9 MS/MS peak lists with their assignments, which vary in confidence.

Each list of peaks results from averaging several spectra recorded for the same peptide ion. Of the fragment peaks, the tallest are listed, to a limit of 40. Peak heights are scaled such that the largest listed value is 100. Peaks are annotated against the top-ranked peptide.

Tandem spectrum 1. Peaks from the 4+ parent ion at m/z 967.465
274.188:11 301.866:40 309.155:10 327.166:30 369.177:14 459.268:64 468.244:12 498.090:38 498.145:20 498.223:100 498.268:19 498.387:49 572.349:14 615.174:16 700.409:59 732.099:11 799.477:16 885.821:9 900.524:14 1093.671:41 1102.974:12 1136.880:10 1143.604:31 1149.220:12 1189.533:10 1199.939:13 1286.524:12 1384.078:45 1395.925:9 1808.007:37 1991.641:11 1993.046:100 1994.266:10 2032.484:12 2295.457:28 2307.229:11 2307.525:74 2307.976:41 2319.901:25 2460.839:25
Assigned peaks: y2 = 274.19, y4 = 459.27, y5 = 572.35, y6 = 700.41, y7 = 799.48, y8 = 900.52, y10 = 1143.60
Best candidate: T[Phospho]TTVN[Deamidated]GGTVHFKGEVVNAAC[Carbamidomethyl]AVDAGSVDQTVQLGQVR (0.30); alternatively TTTVN[Deamidated]GGTVHFKGEVVNAAC[Carbamidomethyl]AVDAGS[Phospho]VDQTVQLGQVR (0.15); alternatively T[Phospho]TTVNGGTVHFKGEVVN[Deamidated]AAC[Carbamidomethyl]AVDAGSVDQTVQLGQVR (0.05); alternatively other (0.50)
The peaks do not settle the modification site.

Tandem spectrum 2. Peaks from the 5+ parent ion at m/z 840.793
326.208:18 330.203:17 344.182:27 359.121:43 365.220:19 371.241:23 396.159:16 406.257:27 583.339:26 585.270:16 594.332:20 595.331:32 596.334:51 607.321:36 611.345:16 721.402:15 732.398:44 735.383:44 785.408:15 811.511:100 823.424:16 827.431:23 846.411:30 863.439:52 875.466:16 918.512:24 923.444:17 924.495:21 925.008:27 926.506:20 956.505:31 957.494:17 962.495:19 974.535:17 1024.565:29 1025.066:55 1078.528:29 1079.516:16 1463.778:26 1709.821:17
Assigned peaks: y5 = 607.32, y6 = 735.38, y7 = 863.44, b3 = 396.16, y7-NH3 = 846.41
Best candidate: TMYATLEEAIDAAREEFLADN[Deamidated]PGIDAENAN[Deamidated]VQQFNAQK (0.30); alternatively TMYATLEEAIDAAREEFLADN[Deamidated]PGIDAEN[Deamidated]ANVQQFNAQK (0.20); alternatively TMYATLEEAIDAAREEFLADNPGIDAEN[Deamidated]AN[Deamidated]VQQFNAQK (0.10); alternatively other (0.40)
The peaks do not settle the modification site.

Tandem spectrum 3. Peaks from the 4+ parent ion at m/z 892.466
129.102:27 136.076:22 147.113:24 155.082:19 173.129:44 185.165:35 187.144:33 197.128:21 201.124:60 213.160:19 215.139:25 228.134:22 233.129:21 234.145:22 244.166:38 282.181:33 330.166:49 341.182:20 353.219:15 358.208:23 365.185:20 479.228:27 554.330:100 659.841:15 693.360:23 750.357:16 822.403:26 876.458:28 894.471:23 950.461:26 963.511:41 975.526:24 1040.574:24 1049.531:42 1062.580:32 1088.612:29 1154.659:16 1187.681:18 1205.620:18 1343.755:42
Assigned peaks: y1 = 147.11, y2 = 244.17, y3 = 358.21, y5 = 554.33, y10 = 1040.57, b2 = 215.14, y1-H2O = 129.10, y3-NH3 = 341.18, b2-H2O = 197.13, a2 = 187.14, precursor-CH4SO++++ = 876.46, int. PAAI = 353.22, immonium Y = 136.08
Best candidate: TIATENAPAAIGPYVQGVDLGN[Deamidated]M[Oxidation]IITSGQIPVNPK (0.45); alternatively TIATEN[Deamidated]APAAIGPYVQGVDLGNM[Oxidation]IITSGQIPVNPK (0.15); alternatively other (0.40)
The peaks do not settle the modification site.

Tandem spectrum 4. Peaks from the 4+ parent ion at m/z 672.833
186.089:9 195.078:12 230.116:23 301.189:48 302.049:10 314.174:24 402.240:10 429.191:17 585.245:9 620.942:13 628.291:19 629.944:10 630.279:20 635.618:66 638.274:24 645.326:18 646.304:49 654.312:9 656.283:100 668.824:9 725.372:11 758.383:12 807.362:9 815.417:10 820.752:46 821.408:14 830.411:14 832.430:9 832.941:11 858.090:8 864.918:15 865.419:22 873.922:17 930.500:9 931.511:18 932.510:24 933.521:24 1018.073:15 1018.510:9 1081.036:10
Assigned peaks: y3 = 301.19, y4 = 402.24, y6 = 645.33, y8 = 830.41, y16++ = 832.43, y18++ = 932.51, y22+++ = 758.38, b2 = 230.12, y6-NH3 = 628.29, b8-H2O = 807.36, b16-NH3++ = 821.41, b17-NH3++ = 864.92, y16++ M+1 = 832.94, b17-NH3++ M+1 = 865.42
Best candidate: TQDATHGNSLSHRVPGSIGQN[Deamidated]QTPGK (0.90)
Share of listed intensity explained: 31%
Bond coverage: 8 of 25

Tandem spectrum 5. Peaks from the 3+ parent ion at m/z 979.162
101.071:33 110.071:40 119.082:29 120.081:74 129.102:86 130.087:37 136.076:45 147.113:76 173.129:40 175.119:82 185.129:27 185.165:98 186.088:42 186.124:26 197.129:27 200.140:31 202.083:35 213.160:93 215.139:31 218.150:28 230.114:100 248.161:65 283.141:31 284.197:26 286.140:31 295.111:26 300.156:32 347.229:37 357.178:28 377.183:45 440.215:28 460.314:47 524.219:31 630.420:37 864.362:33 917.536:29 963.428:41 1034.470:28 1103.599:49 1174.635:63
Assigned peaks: y1 = 147.11, y2 = 248.16, y3 = 347.23, y4 = 460.31, y6 = 630.42, y9 = 917.54, y11 = 1103.60, y12 = 1174.64, b2 = 230.11, b3 = 377.18, b4 = 524.22, b8 = 864.36, b9 = 963.43, b10 = 1034.47, y1-H2O = 129.10, y1-NH3 = 130.09, int. IA = 185.13, int. LV-CO = 185.17, int. AN = 186.09, int. SN = 202.08, int. LV = 213.16, int. GLL = 284.20, int. EGV = 286.14, int. FM[Oxidation] = 295.11, int. EGL = 300.16, int. EGVA = 357.18, immonium Q = 101.07, immonium F = 120.08
Best candidate: TQFM[Oxidation]GPEGVANVSLSNIAGESAEGLLVTK (0.99)
Share of listed intensity explained: 76%
Bond coverage: 14 of 28

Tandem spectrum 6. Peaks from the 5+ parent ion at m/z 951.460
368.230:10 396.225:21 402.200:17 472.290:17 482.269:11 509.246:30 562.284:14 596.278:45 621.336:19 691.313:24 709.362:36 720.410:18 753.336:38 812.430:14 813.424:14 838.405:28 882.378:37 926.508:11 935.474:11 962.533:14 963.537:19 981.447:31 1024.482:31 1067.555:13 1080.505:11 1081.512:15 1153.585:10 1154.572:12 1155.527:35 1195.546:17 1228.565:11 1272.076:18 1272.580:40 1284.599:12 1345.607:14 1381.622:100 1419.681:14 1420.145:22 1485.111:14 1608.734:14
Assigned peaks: y4 = 509.25, y5 = 596.28, y6 = 709.36, y7 = 838.41, y8 = 1024.48, y9 = 1155.53, y11 = 1381.62, y11++ = 691.31, y13 = 1608.73, b4 = 402.20, b10 = 1067.56
Best candidate: SSINPNLNNILGNMGLPYGTMGATQN[Deamidated]GSLTLNLPEMWEISGYNR (0.70); alternatively SSINPNLNNILGN[Deamidated]MGLPYGTMGATQNGSLTLNLPEMWEISGYNR (0.15); alternatively other (0.15)
The peaks do not settle the modification site.

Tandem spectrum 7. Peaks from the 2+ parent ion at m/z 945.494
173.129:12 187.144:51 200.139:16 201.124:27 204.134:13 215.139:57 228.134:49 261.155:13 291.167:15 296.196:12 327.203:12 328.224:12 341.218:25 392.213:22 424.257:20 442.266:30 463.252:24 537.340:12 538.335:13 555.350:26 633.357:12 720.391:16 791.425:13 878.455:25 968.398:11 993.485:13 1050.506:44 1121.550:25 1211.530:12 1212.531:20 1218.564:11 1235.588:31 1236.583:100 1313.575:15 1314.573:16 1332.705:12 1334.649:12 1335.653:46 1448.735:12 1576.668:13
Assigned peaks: y2 = 204.13, y3 = 291.17, y4 = 392.21, y5 = 463.25, y7 = 633.36, y8 = 720.39, y9 = 791.43, y10 = 878.46, y11 = 993.49, y12 = 1050.51, y13 = 1121.55, y14 = 1236.58, y15 = 1335.65, y16 = 1448.74, b2 = 215.14, b3 = 328.22, b4 = 442.27, b5 = 555.35, y14-H2O = 1218.56, b4-H2O = 424.26, b5-H2O = 537.34, a2 = 187.14, int. LN-CO = 200.14, int. LN = 228.13, int. NLV = 327.20, int. ILN = 341.22
Best candidate: TILNLVN[Deamidated]AGN[Deamidated]SASGLATSGK (0.99)
Share of listed intensity explained: 76%
Bond coverage: 16 of 19

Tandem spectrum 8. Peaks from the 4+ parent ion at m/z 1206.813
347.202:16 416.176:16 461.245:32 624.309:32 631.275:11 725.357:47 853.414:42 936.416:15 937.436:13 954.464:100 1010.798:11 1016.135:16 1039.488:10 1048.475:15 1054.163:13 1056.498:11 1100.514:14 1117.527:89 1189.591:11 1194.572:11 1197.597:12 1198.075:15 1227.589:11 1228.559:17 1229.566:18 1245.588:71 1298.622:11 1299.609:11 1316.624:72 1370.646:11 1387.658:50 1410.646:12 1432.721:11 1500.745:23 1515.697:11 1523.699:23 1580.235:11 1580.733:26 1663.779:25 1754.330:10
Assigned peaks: y3 = 347.20, y4 = 461.25, y5 = 624.31, y6 = 725.36, y7 = 853.41, y8 = 954.46, y9 = 1117.53, y10 = 1245.59, y11 = 1316.62, y12 = 1387.66, y13 = 1500.75, y22++ = 1298.62, b4 = 416.18, b6 = 631.28, y8-NH3 = 937.44, y10-NH3 = 1228.56, y11-NH3 = 1299.61, y12-NH3 = 1370.65, y10-NH3 M+1 = 1229.57
Best candidate: TDAQNTAAYIGN[Deamidated]GDRAETYTGGLKYDAN[Deamidated]NIYLAAQYTQTYNATR (0.40); alternatively TDAQNTAAYIGN[Deamidated]GDRAETYTGGLKYDANN[Deamidated]IYLAAQYTQTYNATR (0.35); alternatively TDAQNTAAYIGNGDRAETYTGGLKYDAN[Deamidated]N[Deamidated]IYLAAQYTQTYNATR (0.15); alternatively other (0.10)
The peaks do not settle the modification site.

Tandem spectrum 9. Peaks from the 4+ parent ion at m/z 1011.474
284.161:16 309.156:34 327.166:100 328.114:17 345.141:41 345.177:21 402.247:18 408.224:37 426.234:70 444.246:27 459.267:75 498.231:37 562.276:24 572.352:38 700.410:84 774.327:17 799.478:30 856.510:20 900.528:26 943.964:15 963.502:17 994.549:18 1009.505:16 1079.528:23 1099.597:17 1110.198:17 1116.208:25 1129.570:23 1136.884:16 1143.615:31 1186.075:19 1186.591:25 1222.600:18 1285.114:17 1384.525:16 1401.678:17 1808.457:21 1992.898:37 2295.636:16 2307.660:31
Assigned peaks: y3 = 402.25, y4 = 459.27, y5 = 572.35, y6 = 700.41, y7 = 799.48, y8 = 900.53, y10 = 1143.62, int. DQT = 345.14
Best candidate: T[Phospho]PTTVNGGTVHFKGEVVNAAC[Carbamidomethyl]AVDAGS[Phospho]VDQTVQLGQVR (0.20); alternatively T[Phospho]PTTVNGGT[Phospho]VHFKGEVVNAAC[Carbamidomethyl]AVDAGSVDQTVQLGQVR (0.15); alternatively T[Phospho]PTT[Phospho]VNGGTVHFKGEVVNAAC[Carbamidomethyl]AVDAGSVDQTVQLGQVR (0.10); alternatively T[Phospho]PT[Phospho]TVNGGTVHFKGEVVNAAC[Carbamidomethyl]AVDAGSVDQTVQLGQVR (0.10); alternatively other (0.45)
The peaks do not settle the modification site.

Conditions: The sample comes from Escherichia coli. Fragmentation was carried out by HCD.